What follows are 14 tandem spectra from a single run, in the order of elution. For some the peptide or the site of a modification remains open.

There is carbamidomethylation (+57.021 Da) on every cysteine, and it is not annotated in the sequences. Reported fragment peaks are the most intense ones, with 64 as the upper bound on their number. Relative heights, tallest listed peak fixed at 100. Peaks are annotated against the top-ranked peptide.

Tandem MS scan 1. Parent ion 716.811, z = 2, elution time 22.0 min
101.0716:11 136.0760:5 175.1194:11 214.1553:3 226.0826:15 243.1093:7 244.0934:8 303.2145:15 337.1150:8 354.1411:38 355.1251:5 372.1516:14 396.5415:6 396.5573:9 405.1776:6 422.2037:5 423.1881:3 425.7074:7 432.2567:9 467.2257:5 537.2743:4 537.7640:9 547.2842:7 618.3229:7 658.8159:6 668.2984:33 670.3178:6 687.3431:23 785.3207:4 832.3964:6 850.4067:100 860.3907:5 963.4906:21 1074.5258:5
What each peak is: 175.1194 y1 | 303.2145 y2 | 432.2567 y3 | 547.2842 y4 | 618.3229 y5 | 785.3207 y6 | 244.0934 b2 | 372.1516 b3 | 687.3431 y6-98 | 850.4067 y7-98 | 425.7074 y7-98^2+ | 963.4906 y8-98 | 226.0826 b2-18 | 354.1411 b3-18 | 355.1251 b3-17 | 467.2257 b4-18 | 243.1093 int NQ | 101.0716 Imm-Q | 136.0760 Imm-Y
Rank 1: ENQIYS(ph)ADEKR 0.99
Formula: C56H90N17O25P
Monoisotopic mass: 1431.6031 Da

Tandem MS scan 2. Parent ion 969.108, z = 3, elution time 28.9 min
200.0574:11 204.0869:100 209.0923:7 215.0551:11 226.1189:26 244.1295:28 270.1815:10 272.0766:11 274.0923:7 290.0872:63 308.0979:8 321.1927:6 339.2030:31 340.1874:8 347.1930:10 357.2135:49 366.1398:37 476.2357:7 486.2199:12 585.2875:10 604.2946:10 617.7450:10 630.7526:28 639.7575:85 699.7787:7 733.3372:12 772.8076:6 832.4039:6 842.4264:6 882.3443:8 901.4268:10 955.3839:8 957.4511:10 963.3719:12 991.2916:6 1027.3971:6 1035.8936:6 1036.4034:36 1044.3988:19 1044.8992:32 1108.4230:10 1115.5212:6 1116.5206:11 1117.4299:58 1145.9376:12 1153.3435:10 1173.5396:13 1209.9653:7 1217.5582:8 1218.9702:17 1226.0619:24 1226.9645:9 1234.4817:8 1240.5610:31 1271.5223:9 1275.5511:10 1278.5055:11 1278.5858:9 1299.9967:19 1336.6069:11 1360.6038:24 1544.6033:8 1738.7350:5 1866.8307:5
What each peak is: 347.1930 y3 | 476.2357 y4 | 604.2946 y5 | 733.3372 y6 | 832.4039 y7 | 1271.5223 y11 | 244.1295 b2 | 357.2135 b3 | 842.4264 b8 | 901.4268 y8-98 | 1116.5206 y10-98 | 1173.5396 y11-98 | 1336.6069 y12-98 | 1738.7350 y16-98 | 1866.8307 y17-98 | 1226.0619 y23-98^2+ | 226.1189 b2-18 | 339.2030 b3-18 | 340.1874 b3-17 | 486.2199 int VEQE | 585.2875 int PSTAEV
Rank 1: DKLPSTAEVKEDSAYGSQS(ph)VEQEAEK 0.90 or DKLPSTAEVKEDSAYGS(ph)QSVEQEAEK 0.10
The fragments leave the site open.
Formula: C118H190N31O52P
Monoisotopic mass: 2904.2914 Da

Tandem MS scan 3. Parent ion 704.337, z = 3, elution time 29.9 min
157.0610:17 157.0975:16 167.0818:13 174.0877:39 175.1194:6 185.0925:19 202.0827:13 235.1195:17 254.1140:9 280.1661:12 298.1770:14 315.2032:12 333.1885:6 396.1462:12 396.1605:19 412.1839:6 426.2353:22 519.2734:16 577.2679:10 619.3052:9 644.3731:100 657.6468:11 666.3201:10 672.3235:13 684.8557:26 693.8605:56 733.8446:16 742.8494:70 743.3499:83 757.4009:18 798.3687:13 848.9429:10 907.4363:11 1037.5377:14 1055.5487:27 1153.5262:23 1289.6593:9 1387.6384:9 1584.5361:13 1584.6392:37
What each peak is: 175.1194 y1 | 333.1885 y3 | 644.3731 y6 | 1153.5262 y11 | 577.2679 y11^2+ | 1387.6384 y13 | 742.8494 y14^2+ | 666.3201 y19^3+ | 202.0827 b2 | 1055.5487 y11-98 | 1289.6593 y13-98 | 693.8605 y14-98^2+ | 798.3687 y15-17^2+ | 174.0877 a2 | 157.0975 int SP-28 | 167.0818 int SP-18 | 185.0925 int SP | 235.1195 int PH | 280.1661 int PSL-18 | 298.1770 int PSL | 426.2353 int PSLQ | 743.3499 y14^2+ isotope
Rank 1: NSPSLQPPHPGSST(ph)PTLASR 0.50 or NSPSLQPPHPGSS(ph)TPTLASR 0.25 or NSPSLQPPHPGS(ph)STPTLASR 0.15
The fragments leave the site open.

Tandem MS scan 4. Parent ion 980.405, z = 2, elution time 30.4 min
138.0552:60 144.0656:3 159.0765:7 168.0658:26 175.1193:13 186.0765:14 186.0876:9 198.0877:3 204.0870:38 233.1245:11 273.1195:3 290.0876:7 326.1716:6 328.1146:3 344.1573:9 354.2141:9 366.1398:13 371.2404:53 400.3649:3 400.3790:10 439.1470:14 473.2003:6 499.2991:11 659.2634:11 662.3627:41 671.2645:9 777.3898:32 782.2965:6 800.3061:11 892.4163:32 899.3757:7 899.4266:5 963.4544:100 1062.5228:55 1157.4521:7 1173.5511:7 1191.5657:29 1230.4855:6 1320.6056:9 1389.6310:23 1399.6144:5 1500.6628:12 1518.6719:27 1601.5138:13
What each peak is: 175.1193 y1 | 371.2404 y3 | 499.2991 y4 | 662.3627 y5 | 777.3898 y6 | 892.4163 y7 | 963.4544 y8 | 1062.5228 y9 | 1191.5657 y10 | 1320.6056 y11 | 159.0765 b2 | 344.1573 b4 | 473.2003 b5 | 354.2141 y3-17 | 1173.5511 y10-18 | 1389.6310 y12-98 | 1518.6719 y13-98 | 198.0877 b3-18 | 671.2645 b7-98 | 800.3061 b8-98 | 899.3757 b9-98 | 186.0876 int GQ | 273.1195 int SGQ
Rank 1: ASGQES(ph)EEVADDYQPVR 0.99
Formula: C77H119N22O36P
Monoisotopic mass: 1958.7895 Da

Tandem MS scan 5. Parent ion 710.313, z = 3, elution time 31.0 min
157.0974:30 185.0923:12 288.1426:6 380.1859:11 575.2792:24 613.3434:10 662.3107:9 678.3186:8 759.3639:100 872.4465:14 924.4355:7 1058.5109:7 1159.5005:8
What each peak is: 575.2792 y5 | 288.1426 y5^2+ | 662.3107 y6 | 759.3639 y7 | 380.1859 y7^2+ | 872.4465 y8 | 1058.5109 y10 | 185.0923 b2 | 1159.5005 b12-98 | 157.0974 a2
Rank 1: SPPGENPS(ph)PQGELPSPESSR 0.85 or none of these 0.15
Formula: C85H134N25O37P
Monoisotopic mass: 2127.9110 Da

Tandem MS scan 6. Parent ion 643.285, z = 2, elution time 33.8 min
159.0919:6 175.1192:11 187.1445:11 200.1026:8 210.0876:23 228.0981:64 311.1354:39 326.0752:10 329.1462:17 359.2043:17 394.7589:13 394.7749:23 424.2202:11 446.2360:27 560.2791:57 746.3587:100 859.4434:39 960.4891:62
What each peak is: 175.1192 y1 | 359.2043 y3 | 446.2360 y4 | 560.2791 y5 | 746.3587 y6 | 859.4434 y7 | 960.4891 y8 | 326.0752 b3 | 228.0981 b3-98 | 329.1462 b4-98 | 159.0919 Imm-W
Rank 1: S(ph)SATLWNSPSR 0.50 or SS(ph)ATLWNSPSR 0.45
The fragments leave the site open.

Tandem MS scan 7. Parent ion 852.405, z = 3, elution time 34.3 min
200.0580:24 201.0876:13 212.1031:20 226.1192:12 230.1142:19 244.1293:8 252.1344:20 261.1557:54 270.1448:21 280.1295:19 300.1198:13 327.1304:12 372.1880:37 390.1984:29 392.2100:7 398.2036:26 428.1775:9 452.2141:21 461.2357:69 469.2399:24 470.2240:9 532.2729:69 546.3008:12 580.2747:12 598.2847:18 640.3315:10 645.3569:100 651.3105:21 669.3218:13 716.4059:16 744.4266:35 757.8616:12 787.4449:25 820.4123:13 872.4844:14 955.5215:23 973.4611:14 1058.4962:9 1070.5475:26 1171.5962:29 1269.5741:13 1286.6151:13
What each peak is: 261.1557 y2 | 390.1984 y3 | 461.2357 y4 | 532.2729 y5 | 645.3569 y6 | 744.4266 y7 | 872.4844 y8 | 1269.5741 y11 | 201.0876 b2 | 470.2240 b5 | 598.2847 b6 | 669.3218 b7 | 1286.6151 b13 | 244.1293 y2-17 | 372.1880 y3-18 | 955.5215 y9-98 | 1070.5475 y10-98 | 1171.5962 y11-98 | 280.1295 b3-18 | 452.2141 b5-18 | 580.2747 b6-18 | 651.3105 b7-18 | 270.1448 a3 | 212.1031 int TQ-18 | 230.1142 int TQ | 398.2036 int PATQ | 469.2399 int PATQA
Rank 1: EAPATQASSTTQLTDT(ph)QVLAAENK 0.95
Formula: C102H172N29O45P
Monoisotopic mass: 2554.1800 Da

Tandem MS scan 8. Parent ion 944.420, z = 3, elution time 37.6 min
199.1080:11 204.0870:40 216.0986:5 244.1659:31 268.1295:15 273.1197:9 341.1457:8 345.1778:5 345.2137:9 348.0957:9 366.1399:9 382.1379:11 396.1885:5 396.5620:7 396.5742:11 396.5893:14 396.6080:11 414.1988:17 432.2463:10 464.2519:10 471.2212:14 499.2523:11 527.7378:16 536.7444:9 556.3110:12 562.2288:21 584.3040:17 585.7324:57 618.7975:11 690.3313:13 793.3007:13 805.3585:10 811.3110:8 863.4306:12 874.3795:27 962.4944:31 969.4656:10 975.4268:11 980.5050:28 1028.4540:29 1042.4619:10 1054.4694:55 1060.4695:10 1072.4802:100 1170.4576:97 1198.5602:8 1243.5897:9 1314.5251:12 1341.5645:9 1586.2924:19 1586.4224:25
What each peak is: 244.1659 y2 | 345.2137 y3 | 432.2463 y4 | 690.3313 y6 | 805.3585 y7 | 1170.4576 y10 | 585.7324 y10^2+ | 1042.4619 y20^2+ | 382.1379 b3 | 874.3795 y8-98 | 975.4268 y9-98 | 1072.4802 y10-98 | 536.7444 y10-98^2+ | 562.2288 b5-18 | 980.5050 b11-98 | 1060.4695 b11-18 | 199.1080 int PT | 216.0986 int SQ | 273.1197 int SQG | 414.1988 int PTSQ | 471.2212 int PTSQG | 499.2523 int PASATA | 584.3040 int PTSQGI
Rank 1: TLS(ph)PTPASATAPTSQGIPTS(ph)DEESTPK 0.60 or T(ph)LSPTPASATAPTSQGIPTS(ph)DEESTPK 0.20 or TLS(ph)PTPASATAPTSQGIPT(ph)SDEESTPK 0.05 or none of these 0.15
The fragments leave the site open.

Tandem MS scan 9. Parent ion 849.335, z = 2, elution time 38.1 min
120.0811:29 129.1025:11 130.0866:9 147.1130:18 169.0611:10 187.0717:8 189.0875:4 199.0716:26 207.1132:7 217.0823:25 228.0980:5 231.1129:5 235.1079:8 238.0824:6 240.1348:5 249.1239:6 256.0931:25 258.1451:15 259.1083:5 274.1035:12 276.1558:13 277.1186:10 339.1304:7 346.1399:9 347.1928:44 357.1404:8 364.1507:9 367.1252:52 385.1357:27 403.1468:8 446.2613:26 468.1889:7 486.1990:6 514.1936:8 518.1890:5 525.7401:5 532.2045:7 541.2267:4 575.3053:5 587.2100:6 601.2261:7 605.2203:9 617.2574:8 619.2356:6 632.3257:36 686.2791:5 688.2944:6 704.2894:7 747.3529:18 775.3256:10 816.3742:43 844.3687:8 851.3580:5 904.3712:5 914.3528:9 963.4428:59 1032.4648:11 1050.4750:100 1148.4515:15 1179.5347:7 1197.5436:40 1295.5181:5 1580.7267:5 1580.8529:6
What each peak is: 147.1130 y1 | 276.1558 y2 | 347.1928 y3 | 446.2613 y4 | 575.3053 y5 | 632.3257 y6 | 747.3529 y7 | 914.3528 y8 | 1148.4515 y10 | 1295.5181 y11 | 187.0717 b2 | 274.1035 b3 | 403.1468 b4 | 129.1025 y1-18 | 130.0866 y1-17 | 258.1451 y2-18 | 816.3742 y8-98 | 963.4428 y9-98 | 1050.4750 y10-98 | 525.7401 y10-98^2+ | 1197.5436 y11-98 | 169.0611 b2-18 | 256.0931 b3-18 | 385.1357 b4-18 | 532.2045 b5-18 | 619.2356 b6-18 | 189.0875 int SE-28 | 199.0716 int SE-18 | 207.1132 int FS-28 | 217.0823 int SE | 235.1079 int FS | 249.1239 int EF-28 | 259.1083 int EF-18 | 277.1186 int EF | 346.1399 int SEF-18 | 364.1507 int SEF | 120.0811 Imm-F
Rank 1: EGSEFSFS(ph)DGEVAEK 0.99
Formula: C69H101N16O32P
Monoisotopic mass: 1696.6505 Da

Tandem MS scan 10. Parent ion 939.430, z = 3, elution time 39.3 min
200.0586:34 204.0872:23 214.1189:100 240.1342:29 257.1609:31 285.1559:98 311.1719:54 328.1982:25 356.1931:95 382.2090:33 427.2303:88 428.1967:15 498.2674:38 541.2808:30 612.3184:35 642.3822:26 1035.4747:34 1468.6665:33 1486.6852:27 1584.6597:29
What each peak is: 356.1931 b3 | 427.2303 b4 | 541.2808 b5 | 328.1982 a3
Rank 1: QINANFDLRTSQS(ph)VLAMLAY(ph)NMR 0.25 or QINANFDLRTS(ph)QSVLAMLAY(ph)NMR 0.15 or QINANFDLRT(ph)SQSVLAMLAY(ph)NMR 0.10 or QINANFDLRTS(ph)QS(ph)VLAMLAYNMR 0.05 or none of these 0.45
The fragments leave the site open.

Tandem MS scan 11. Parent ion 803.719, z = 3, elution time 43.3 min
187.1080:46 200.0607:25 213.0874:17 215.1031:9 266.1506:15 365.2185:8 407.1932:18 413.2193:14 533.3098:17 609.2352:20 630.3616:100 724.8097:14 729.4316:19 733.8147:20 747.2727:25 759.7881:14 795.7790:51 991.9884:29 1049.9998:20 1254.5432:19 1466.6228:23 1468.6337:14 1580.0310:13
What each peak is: 365.2185 y3 | 533.3098 y5 | 630.3616 y6 | 729.4316 y7 | 991.9884 y17^2+ | 215.1031 b2 | 187.1080 a2 | 213.0874 int PD | 266.1506 int PPA | 413.2193 int PPAF
Rank 1: DVPDGPLLREET(ph)YDVPPAFAK 0.50 or DVPDGPLLREETY(ph)DVPPAFAK 0.40
The fragments leave the site open.

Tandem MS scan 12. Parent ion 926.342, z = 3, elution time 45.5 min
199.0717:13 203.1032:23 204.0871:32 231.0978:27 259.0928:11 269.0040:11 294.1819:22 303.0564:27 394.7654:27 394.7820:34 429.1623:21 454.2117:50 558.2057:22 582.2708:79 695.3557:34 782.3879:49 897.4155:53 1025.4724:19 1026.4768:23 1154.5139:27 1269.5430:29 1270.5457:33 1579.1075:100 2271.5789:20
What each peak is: 294.1819 y2 | 454.2117 y3 | 582.2708 y5 | 695.3557 y6 | 782.3879 y7 | 897.4155 y8 | 1025.4724 y9 | 1154.5139 y10 | 1269.5430 y11 | 231.0978 b2 | 429.1623 b4-98 | 558.2057 b5-98 | 203.1032 a2 | 259.0928 int EE | 1026.4768 y9 isotope | 1270.5457 y11 isotope
Rank 1: TES(ph)EEEEENAS(ph)LDEQDSLGACFK 0.98
Formula: C105H163N27O55P2S
Monoisotopic mass: 2775.9984 Da

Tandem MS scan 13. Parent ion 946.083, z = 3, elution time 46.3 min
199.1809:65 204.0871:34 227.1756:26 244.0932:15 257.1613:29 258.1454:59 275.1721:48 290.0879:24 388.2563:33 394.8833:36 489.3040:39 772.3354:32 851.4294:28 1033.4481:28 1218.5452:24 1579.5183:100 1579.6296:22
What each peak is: 275.1721 y2 | 388.2563 y3 | 489.3040 y4 | 851.4294 y7 | 227.1756 b2 | 772.3354 b7 | 1033.4481 b9 | 257.1613 y2-18 | 258.1454 y2-17 | 199.1809 a2 | 244.0932 int GDA
Rank 1: LLEDGEDFNLGDALDS(ph)SNSM(ox)QTIQK 0.55 or LLEDGEDFNLGDALDSS(ph)NSM(ox)QTIQK 0.35 or none of these 0.10
The fragments leave the site open.

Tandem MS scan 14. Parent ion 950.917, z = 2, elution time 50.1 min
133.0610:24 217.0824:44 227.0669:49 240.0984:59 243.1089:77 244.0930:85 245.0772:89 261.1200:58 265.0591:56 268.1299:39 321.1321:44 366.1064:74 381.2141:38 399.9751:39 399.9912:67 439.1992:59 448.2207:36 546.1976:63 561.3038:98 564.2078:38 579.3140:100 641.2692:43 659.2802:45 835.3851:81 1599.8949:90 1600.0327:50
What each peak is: 133.0610 y1 | 261.1200 y2 | 366.1064 b3 | 564.2078 b5 | 243.1089 y2-18 | 244.0930 y2-17 | 268.1299 b3-98 | 546.1976 b5-18 | 579.3140 b6-98 | 659.2802 b6-18
Rank 1: SPT(ph)PTLPLSTSSFDEQN 0.60 or S(ph)PTPTLPLSTSSFDEQN 0.30
The fragments leave the site open.

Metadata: Material from Homo sapiens was analysed. Sample details: strain: U2OS; material: cells; genotype: stable HA-RelA expression; treatment: etoposide; dose: 50 µM; time: 30 min; medium: DMEM with 10% FBS; extract: anti-HA RelA immunoprecipitation, TiO2 phosphopeptide enrichment. Proteins were digested with trypsin. Mass spectrometer: Q Exactive HF. Fragmentation method: HCD.